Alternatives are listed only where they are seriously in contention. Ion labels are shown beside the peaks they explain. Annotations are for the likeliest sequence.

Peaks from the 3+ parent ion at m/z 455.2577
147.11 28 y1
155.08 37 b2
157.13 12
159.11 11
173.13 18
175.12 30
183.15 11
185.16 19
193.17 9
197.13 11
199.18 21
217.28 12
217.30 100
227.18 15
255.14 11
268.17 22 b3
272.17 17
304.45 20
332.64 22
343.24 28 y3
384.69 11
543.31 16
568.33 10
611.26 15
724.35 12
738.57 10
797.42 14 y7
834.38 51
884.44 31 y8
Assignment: GPLLVSTESHPVK (99%)
Chemical formula: C61H102N16O19; Calculated mass: 1362.7507 Da; Error: +0.4 ppm; Explained intensity: 26%; Bond coverage: 6 of 12; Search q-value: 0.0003; From protein: Ribosomal RNA-processing protein 7 homolog A (RRP7A, Q9Y3A4); Protein positions: 137-149; Stretches of unproven order: G1-P2, L4-V5, T7-H10, P11-V12

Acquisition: The sample was obtained from Homo sapiens. Conditions of this sample: material: cells; extract: streptavidin pull-down of biotinylated proteins. The sample was digested using trypsin. Instrument = Q Exactive HF. Fragment peaks have been charge-reduced to 1+ wherever their charge could be determined.